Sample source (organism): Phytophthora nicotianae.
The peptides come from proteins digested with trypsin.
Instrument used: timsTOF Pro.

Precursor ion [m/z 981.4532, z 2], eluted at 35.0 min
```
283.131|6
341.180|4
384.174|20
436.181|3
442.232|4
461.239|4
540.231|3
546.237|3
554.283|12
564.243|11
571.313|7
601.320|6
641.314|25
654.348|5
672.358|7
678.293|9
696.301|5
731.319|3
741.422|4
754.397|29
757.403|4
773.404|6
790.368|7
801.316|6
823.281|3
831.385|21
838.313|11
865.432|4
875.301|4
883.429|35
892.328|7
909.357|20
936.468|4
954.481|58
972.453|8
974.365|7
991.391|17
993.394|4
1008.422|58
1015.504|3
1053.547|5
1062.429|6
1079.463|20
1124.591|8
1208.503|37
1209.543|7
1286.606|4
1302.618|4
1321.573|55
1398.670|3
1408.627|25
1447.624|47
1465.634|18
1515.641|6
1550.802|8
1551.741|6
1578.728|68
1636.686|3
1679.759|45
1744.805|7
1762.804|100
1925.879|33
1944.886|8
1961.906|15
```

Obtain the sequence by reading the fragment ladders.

Taking the precursor at m/z 981.4532 with its charge of 2+, we get a neutral mass of 1960.892 Da.

y fragments, read from the C-terminus, starting with one water and one proton (19.018):
y2 283.131: +264.113 = perhaps T + Y (order unknown)
y3 384.174: +101.043 = T
y5 554.283: +170.109 = perhaps A + V, or G + L/I (order unknown)
y6 641.314: +87.031 = S
y7 754.397: +113.083 = L/I
y8 883.429: +129.032 = E
y9 954.481: +71.052 = A
y10 1053.547: +99.066 = V
y11 1124.591: +71.044 = A
y13 1398.670: +274.079 = perhaps C(+57.02) + N (order unknown)
Step from the final y ion to the whole peptide (MH+): 563.23 = an unassigned stretch

b ladder, starting at 1.007 for a proton, read from the N-terminus:
b ion 436.181: +435.174 = an unassigned stretch
b ion 564.243: +128.062 = Q
b ion 678.293: +114.050 = N
b ion 838.313: +160.020 = C(+57.02)
b ion 909.357: +71.044 = A
b ion 1008.422: +99.065 = V
b ion 1079.463: +71.041 = A
b ion 1208.503: +129.040 = E
b ion 1321.573: +113.070 = L/I
b ion 1465.634: +144.061 = perhaps G + S (order unknown)
b ion 1578.728: +113.094 = L/I
b ion 1679.759: +101.031 = T
From the last b ion to the whole peptide (MH+, less water): 264.13 = perhaps T + Y (order unknown)

Between the cleavages of b 1465.634 and y 554.283, by the precursor mass: 57.01 = G

Combined: (435.174 Da)QNC(+57.02)AVAELSGLT(264.113 Da). These steps give only the mass of each gap. Any L could be I.

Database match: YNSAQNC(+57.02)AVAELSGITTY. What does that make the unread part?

435.174: YNSA, 435.175 by calculation
264.113: TY, 264.111 by calculation
Its calculated mass is 1960.884 Da, and the precursor gives 1960.892.

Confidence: 0.99
Peak assignments:
ion	m/z
y2 +TY	283.131
y3 +T	384.174
y5 +GI	554.283
y6 +S	641.314
y7 +L	754.397
y8 +E	883.429
y9 +A	954.481
y10 +V	1053.547
y11 +A	1124.591
y13 +NC(+57.02)	1398.670
b4	436.181
b5 +Q	564.243
b6 +N	678.293
b7 +C(+57.02)	838.313
b8 +A	909.357
b9 +V	1008.422
b10 +A	1079.463
b11 +E	1208.503
b12 +L	1321.573
b13 +S	1408.627
b14 +G	1465.634
b15 +I	1578.728
b16 +T	1679.759
y8-H2O	865.432
y9-H2O	936.468
b5-H2O	546.237
b8-NH3	892.328
b9-NH3	991.391
b10-NH3	1062.429
b14-H2O	1447.624
b17-H2O	1762.804
precursor-H2O++	972.453
precursor	1961.906